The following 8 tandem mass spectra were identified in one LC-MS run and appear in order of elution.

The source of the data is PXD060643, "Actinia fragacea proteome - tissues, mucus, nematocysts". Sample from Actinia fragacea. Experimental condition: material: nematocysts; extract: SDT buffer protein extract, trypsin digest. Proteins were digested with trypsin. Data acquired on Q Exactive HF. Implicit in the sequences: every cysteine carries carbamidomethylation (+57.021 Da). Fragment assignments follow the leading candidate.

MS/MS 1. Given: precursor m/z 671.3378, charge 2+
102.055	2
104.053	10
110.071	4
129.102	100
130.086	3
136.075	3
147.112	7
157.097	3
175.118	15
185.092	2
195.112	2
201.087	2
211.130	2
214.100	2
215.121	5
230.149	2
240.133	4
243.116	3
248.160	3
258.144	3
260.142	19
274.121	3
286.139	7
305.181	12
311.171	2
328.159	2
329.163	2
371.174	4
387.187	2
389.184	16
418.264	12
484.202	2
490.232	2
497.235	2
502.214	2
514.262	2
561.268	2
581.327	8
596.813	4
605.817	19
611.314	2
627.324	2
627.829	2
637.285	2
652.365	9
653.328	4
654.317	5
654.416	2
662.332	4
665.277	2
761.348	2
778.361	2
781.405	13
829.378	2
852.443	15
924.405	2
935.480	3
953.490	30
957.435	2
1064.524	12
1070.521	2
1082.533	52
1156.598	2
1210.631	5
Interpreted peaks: 102.055 immonium E, 104.053 immonium M, 129.102 y1-H2O, 130.086 y1-NH3, 136.075 immonium Y, 147.112 y1, 201.087 internal AE, 230.149 y2-H2O, 240.133 internal KE-H2O, 243.116 b2-NH3, 248.160 y2, 258.144 internal KE, 260.142 b2, 305.181 y3, 371.174 b3-H2O, 389.184 b3, 418.264 y4, 490.232 b4, 561.268 b5, 581.327 y5, 596.813 y11-H2O++, 605.817 y11++, 652.365 y6, 662.332 precursor-H2O++, 761.348 b7, 781.405 y7, 852.443 y8, 924.405 b8, 935.480 y9-H2O, 953.490 y9, 1064.524 y10-H2O, 1082.533 y10, 1210.631 y11
Best match: MKETAEAYLGTK
Confidence: very high
Precursor mass error: -2.6 ppm
Backbone bonds with an ion: 11 of 11
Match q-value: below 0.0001
Observed mass: 1340.661 Da

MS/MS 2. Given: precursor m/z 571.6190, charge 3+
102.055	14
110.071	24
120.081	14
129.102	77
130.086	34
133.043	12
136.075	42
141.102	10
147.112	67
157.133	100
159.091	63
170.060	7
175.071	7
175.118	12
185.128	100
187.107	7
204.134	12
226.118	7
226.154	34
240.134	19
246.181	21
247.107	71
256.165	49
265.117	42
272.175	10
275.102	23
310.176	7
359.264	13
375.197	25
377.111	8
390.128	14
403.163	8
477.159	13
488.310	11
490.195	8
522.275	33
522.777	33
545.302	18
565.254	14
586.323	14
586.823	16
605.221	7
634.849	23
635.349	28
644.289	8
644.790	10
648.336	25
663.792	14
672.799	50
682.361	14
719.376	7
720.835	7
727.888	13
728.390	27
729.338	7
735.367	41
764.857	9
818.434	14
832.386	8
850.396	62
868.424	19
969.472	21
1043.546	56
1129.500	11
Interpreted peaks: 102.055 immonium E, 110.071 immonium H, 129.102 y1-H2O, 130.086 y1-NH3, 133.043 immonium C(cam), 147.112 y1, 157.133 a2, 185.128 b2, 187.107 y2-NH3, 204.134 y2, 256.165 b3, 375.197 y4, 545.302 y6, 565.254 y11++, 644.289 y13++, 644.790 y13++ 13C, 663.792 y14-H2O++, 672.799 y14++, 682.361 y7, 720.835 y15-NH3++, 729.338 y15++, 764.857 y16++, 868.424 y9, 969.472 y10, 1129.500 y11
Best match: ALALGGTCTGEHGIGNGK
Confidence: very high
Precursor mass error: +2.3 ppm
Backbone bonds with an ion: 12 of 17
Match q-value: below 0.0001
Observed mass: 1711.835 Da
Another precursor seems to contribute: EYDSCELVK, 2+, precursor 571.76. Ions: 246.181 y2, 359.264 y3, 648.336 y5, 735.367 y6, 850.396 y7

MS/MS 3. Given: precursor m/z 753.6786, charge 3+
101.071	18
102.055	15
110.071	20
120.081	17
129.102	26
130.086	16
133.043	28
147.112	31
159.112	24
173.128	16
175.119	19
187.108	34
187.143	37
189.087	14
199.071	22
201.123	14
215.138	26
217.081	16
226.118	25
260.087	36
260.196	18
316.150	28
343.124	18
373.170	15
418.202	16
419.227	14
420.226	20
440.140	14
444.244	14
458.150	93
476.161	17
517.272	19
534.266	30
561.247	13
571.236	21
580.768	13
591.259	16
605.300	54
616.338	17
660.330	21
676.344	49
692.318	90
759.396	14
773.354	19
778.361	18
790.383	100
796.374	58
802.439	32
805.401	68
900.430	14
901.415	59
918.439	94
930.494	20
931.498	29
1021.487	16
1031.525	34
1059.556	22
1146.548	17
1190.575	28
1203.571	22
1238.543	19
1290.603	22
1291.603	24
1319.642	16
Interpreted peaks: 101.071 immonium Q, 102.055 immonium E, 110.071 immonium H, 129.102 y1-H2O, 130.086 y1-NH3, 133.043 immonium C(cam), 147.112 y1, 187.108 y2-NH3, 419.227 y5, 591.259 b10++, 692.318 y8, 778.361 b7-H2O, 796.374 b7, 805.401 y9, 1021.487 b9, 1238.543 y12
Best match: AMIHNQTPQCCLISGESGAGK
Confidence: high
Precursor mass error: -4.5 ppm
Backbone bonds with an ion: 7 of 20
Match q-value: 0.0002
Observed mass: 2258.014 Da

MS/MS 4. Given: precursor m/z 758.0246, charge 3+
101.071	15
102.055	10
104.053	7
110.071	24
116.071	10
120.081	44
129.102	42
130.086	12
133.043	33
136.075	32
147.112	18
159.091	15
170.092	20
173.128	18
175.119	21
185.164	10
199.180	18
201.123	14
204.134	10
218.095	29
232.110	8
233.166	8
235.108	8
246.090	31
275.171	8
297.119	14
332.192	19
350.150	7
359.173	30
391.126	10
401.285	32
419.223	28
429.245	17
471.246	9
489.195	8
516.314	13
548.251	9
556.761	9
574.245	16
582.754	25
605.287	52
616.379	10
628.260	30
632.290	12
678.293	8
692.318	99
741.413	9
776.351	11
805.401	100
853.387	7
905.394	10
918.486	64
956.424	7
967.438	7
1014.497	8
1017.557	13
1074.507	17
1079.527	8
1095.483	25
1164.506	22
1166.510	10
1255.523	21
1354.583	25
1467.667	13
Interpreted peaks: 101.071 immonium Q, 102.055 immonium E, 104.053 immonium M, 110.071 immonium H, 129.102 y1-H2O, 130.086 y1-NH3, 133.043 immonium C(cam), 147.112 y1, 173.128 internal IS-CO, 201.123 internal IS, 204.134 y2, 218.095 a2, 246.090 b2, 275.171 y3, 332.192 y4, 359.173 b3, 419.223 y5, 548.251 b9++, 605.287 y7, 628.260 b10++, 692.318 y8, 805.401 y9, 853.387 b7, 918.486 y10, 1017.557 y11, 1095.483 b9, 1255.523 b10, 1354.583 b11, 1467.667 b12
Best match: NMLIDHENQCVIISGESGAGK
Confidence: very high
Precursor mass error: -4.6 ppm
Backbone bonds with an ion: 14 of 20
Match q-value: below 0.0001
Observed mass: 2271.052 Da

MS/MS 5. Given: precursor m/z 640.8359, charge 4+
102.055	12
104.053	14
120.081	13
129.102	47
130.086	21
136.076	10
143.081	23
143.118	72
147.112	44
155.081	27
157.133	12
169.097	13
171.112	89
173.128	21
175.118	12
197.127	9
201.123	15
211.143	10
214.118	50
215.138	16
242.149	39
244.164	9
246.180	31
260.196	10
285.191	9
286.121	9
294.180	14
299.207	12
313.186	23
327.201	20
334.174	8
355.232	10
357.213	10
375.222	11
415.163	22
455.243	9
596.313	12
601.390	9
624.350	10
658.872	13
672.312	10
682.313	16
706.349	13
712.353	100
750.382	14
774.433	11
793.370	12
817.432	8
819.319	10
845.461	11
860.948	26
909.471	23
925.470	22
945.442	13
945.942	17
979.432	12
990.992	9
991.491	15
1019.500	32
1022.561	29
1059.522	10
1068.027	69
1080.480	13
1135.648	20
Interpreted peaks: 102.055 immonium E, 104.053 immonium M, 129.102 y1-H2O, 130.086 y1-NH3, 143.081 internal AA, 143.118 a2, 147.112 y1, 155.081 internal PG, 171.112 b2, 211.143 internal LP, 214.118 internal AAA, 242.149 b3, 246.180 y2, 285.191 a4, 286.121 internal PGM, 313.186 b4, 327.201 internal AAAL, 357.213 y3-H2O, 375.222 y3, 415.163 internal PGME, 601.390 y5, 658.872 y11++, 712.353 y19+++, 817.432 y14++, 845.461 y7, 860.948 y15++, 925.470 y16++, 990.992 y17++, 991.491 y17++ 13C, 1019.500 y18++, 1059.522 y19-NH3++, 1068.027 y19++
Best match: VAAALPGMESTTDKTNKEDLIEVK
Confidence: very high
Precursor mass error: +1.7 ppm
Backbone bonds with an ion: 15 of 23
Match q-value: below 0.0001
Observed mass: 2559.314 Da
Another precursor seems to contribute: RVPQDAIELLK, 2+, precursor 641.38. Ions: 260.196 y2, 596.313 b5, 909.471 b8, 1022.561 b9, 1135.648 b10

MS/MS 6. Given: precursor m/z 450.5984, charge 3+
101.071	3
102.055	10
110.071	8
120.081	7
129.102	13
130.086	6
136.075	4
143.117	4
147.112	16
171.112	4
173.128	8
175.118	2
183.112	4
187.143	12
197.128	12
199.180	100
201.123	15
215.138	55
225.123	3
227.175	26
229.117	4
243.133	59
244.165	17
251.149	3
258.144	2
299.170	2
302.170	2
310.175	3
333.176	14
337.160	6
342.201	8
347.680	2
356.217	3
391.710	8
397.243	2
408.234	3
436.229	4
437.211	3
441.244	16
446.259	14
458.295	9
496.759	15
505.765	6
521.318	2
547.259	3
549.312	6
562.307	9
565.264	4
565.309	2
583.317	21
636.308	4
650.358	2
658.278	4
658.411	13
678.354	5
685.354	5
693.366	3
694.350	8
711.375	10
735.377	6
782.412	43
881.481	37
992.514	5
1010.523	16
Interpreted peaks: 101.071 immonium Q, 102.055 immonium E, 110.071 immonium H, 129.102 y1-H2O, 130.086 y1-NH3, 143.117 internal VA-CO, 147.112 y1, 171.112 internal VA, 199.180 a2, 201.123 internal EV-CO, 215.138 internal LE-CO, 225.123 internal LE-H2O, 227.175 b2, 229.117 internal EV, 243.133 internal LE, 251.149 internal HL, 258.144 y2-H2O, 299.170 internal VAQ, 333.176 y3, 337.160 internal AQH, 342.201 internal LEV, 347.680 y6-NH3++, 356.217 internal ILE, 391.710 y7++, 436.229 internal VAQH, 437.211 internal HLGE, 441.244 y8++, 446.259 y4, 496.759 y9-H2O++, 505.765 y9++, 562.307 y10++, 565.309 y5-H2O, 583.317 y5, 693.366 y6-H2O, 694.350 y6-NH3, 711.375 y6, 782.412 y7, 881.481 y8, 992.514 y9-H2O, 1010.523 y9
Best match: LILEVAQHLGEK
Confidence: very high
Precursor mass error: +1.4 ppm
Backbone bonds with an ion: 9 of 11
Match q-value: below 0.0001
Observed mass: 1348.773 Da

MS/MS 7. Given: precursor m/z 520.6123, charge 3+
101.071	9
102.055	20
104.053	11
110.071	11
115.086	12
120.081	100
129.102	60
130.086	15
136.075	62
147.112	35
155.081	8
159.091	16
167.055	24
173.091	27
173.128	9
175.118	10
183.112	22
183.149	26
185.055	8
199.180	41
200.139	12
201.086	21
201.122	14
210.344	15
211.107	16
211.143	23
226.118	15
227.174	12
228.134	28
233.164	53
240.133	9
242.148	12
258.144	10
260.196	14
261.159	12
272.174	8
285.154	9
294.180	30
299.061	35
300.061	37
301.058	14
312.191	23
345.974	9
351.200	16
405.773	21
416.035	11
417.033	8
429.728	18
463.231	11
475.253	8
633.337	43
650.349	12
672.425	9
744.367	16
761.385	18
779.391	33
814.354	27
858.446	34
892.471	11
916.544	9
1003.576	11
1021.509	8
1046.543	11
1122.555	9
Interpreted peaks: 101.071 immonium Q, 104.053 immonium M, 129.102 y1-H2O, 130.086 y1-NH3, 136.075 immonium Y, 147.112 y1, 200.139 a2, 201.122 y2-NH3, 211.107 b2-NH3, 228.134 b2, 285.154 internal GLN, 294.180 internal PLT-H2O, 312.191 internal PLT, 429.728 y8++, 463.231 y4, 475.253 internal PLTY, 633.337 y6, 744.367 y7-NH3, 858.446 y8, 1021.509 y9, 1122.555 y10
Best match: LNPLTYPQGLNMAK
Confidence: very high
Precursor mass error: -1.7 ppm
Backbone bonds with an ion: 7 of 13
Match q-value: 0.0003
Observed mass: 1558.815 Da

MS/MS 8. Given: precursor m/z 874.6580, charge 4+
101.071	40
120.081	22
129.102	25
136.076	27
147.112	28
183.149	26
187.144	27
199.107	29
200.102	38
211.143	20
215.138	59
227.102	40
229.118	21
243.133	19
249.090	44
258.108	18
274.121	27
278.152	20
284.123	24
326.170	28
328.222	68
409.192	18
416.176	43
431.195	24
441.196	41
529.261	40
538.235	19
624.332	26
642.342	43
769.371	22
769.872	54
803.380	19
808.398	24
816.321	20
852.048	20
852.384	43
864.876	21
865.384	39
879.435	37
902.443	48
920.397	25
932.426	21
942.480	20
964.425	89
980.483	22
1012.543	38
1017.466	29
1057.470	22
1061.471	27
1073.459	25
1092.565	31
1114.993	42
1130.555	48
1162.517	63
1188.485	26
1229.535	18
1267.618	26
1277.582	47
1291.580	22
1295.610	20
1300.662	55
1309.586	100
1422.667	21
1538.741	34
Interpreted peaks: 101.071 immonium Q, 129.102 y1-H2O, 136.076 immonium Y, 147.112 y1, 278.152 y2, 326.170 internal PEV, 409.192 y3, 416.176 b4, 441.196 internal PEVD, 529.261 b5, 538.235 y4, 624.332 b6-H2O, 642.342 b6, 816.321 y6, 852.048 y22+++, 852.384 y22+++ 13C, 864.876 y14++, 865.384 y14++ 13C, 920.397 y15-NH3++, 942.480 b9, 964.425 y16++, 1057.470 y18++, 1073.459 y8, 1114.993 y19++, 1188.485 y9, 1277.582 y22++
Best match: ASQELLAQTPEVDSVAQNQNALDEKYDEMMK
Confidence: very high
Precursor mass error: -4.4 ppm
Backbone bonds with an ion: 15 of 30
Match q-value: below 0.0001
Observed mass: 3494.603 Da
Another precursor seems to contribute: TLLLFTEENVENAEK, 2+, precursor 875.44. Ions: 215.138 b2, 328.222 b3, 803.380 y7, 932.426 y8, 1061.471 y9, 1162.517 y10, 1309.586 y11, 1422.667 y12